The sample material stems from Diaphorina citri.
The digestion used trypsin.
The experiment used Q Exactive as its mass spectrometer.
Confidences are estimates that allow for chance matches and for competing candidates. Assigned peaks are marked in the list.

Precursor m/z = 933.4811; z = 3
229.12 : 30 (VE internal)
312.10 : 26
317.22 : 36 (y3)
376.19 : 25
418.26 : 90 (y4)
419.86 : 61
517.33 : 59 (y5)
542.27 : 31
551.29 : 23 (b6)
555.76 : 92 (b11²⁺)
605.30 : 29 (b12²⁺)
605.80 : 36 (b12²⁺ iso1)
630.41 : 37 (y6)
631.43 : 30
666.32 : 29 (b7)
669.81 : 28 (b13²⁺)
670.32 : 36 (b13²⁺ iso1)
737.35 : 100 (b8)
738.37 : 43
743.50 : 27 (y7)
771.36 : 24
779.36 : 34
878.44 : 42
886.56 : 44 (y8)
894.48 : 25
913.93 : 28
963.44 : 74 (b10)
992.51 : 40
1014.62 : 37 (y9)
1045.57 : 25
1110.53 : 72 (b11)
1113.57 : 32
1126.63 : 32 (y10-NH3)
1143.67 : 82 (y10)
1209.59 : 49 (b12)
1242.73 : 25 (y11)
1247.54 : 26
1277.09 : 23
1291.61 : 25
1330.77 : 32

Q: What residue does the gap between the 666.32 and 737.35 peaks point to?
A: The gap equals 71.03 and corresponds to alanine (A), which has a residue mass of 71.04.

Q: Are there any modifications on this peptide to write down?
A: The answer is yes: methylation on E19.

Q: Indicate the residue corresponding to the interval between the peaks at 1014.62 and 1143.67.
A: It works out to 129.05, which fits glutamate (E) (residue mass 129.04).

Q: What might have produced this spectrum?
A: SAAIHADAPEFVEMSVEQE(me)ILVTGIK (90%)

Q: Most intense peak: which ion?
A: m/z 737.35 represents b8, namely the first 8 residues (SAAIHADA), charge 1+.

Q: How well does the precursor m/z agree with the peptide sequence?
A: Referenced to the computed m/z of 933.4809, the error is +0.2 ppm.

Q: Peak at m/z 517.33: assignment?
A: The peak at m/z 517.33 is the ion y5, which here means the last 5 residues (VTGIK), charge 1+.